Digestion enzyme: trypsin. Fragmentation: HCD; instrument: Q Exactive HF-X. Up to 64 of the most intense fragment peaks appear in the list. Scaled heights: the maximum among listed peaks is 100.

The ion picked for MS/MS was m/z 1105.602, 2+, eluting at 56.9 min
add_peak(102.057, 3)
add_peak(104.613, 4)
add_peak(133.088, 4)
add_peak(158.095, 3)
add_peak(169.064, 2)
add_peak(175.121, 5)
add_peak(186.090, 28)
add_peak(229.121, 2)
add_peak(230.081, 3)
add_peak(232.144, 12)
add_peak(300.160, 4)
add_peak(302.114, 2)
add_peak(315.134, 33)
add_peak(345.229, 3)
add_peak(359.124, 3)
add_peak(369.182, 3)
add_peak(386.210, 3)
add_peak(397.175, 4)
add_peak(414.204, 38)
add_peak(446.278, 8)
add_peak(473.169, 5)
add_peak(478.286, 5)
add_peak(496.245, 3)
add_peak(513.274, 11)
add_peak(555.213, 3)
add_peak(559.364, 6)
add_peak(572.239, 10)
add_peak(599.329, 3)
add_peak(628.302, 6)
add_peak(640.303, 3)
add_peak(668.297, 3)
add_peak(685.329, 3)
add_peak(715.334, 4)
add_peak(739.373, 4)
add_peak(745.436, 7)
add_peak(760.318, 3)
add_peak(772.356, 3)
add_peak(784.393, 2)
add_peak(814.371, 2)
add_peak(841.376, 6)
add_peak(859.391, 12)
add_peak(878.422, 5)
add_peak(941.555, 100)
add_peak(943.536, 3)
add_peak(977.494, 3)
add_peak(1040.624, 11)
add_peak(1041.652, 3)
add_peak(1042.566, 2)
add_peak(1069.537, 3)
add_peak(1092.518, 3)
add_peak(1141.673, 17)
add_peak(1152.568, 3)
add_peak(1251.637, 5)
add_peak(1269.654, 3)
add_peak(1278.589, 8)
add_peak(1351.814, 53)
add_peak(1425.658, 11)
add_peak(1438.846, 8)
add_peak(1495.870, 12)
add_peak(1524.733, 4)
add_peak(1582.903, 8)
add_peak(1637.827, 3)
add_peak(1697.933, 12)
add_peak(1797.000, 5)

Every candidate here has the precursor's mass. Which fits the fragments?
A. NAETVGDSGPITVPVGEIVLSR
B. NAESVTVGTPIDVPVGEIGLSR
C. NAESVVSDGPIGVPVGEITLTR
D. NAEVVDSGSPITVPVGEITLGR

(D)
b and y ions with a match: 3 for A, 4 for B, 7 for C and 24 for D.

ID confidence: 0.99
Fragment ions:
ion	m/z
imm. E	102.057
a2	158.095
b2-NH3	169.064
y1	175.121
b2	186.090
int(EV)	229.121
y2	232.144
int(AEV)	300.160
b3	315.134
y3	345.229
a4	386.210
b4-NH3	397.175
b4	414.204
y4	446.278
b5-NH3	496.245
b5	513.274
y5	559.364
b6	628.302
b7	715.334
y7	745.436
b8	772.356
b9-H2O	841.376
b9	859.391
y9	941.555
y10	1040.624
b11	1069.537
y11	1141.673
b12-H2O	1152.568
b13-H2O	1251.637
b13	1269.654
y13	1351.814
y14	1438.846
y15	1495.870
y16	1582.903
y17	1697.933
y18	1797.000